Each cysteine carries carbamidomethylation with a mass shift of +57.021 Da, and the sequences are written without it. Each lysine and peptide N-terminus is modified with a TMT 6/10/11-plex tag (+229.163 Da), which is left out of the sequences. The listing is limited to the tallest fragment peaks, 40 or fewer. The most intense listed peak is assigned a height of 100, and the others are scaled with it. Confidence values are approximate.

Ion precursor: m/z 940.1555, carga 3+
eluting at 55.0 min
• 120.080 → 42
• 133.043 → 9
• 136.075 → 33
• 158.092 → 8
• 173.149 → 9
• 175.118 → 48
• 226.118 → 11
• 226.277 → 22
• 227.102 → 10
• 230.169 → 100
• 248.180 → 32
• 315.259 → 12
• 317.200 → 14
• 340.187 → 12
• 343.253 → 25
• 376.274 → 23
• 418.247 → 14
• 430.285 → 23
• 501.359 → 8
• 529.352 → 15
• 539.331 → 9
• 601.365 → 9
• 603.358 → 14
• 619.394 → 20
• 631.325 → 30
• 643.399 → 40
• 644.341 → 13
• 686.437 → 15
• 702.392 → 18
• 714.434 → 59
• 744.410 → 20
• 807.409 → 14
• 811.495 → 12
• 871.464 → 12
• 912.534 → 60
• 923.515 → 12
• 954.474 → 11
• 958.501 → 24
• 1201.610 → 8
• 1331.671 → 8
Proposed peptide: STPEYFLEACADNKDFAILR
Posterior probability: 0.90
Other contenders: none close
Formula: C121[13C]8H198N28[15N]2O38S | Calculated monoisotopic mass: 2817.4413 Da | Error: +1.2 ppm | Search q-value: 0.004 | From protein: Splicing factor Cactin (CACTIN, Q8WUQ7) | Residues: 690-709 | Taxon: Homo sapiens | Neutral mass: 2817.445 Da | Order not fixed by the main ion series: P3-E4, L7-D12, N13-D15, F16-L19
Fragment annotation: 175.118: y1, 619.394: y5, 603.358: y8^2+, 317.200: b1, 418.247: b2, 644.341: b4, 807.409: b5, 954.474: b6, 158.092: y1-NH3, 120.080: immonium F, 133.043: immonium C(cam), 136.075: immonium Y, 230.169: intact tag

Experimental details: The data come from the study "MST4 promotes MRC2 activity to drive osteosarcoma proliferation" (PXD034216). The analysed material came from Homo sapiens. Recorded for this sample: strain: SaOS-2; material: osteosarcoma cells; tmt mix: MST4 overexpression and empty vector control, three replicates each. Proteolytic enzyme: trypsin. The measurements used Orbitrap Fusion as the mass spectrometer and HCD for fragmentation.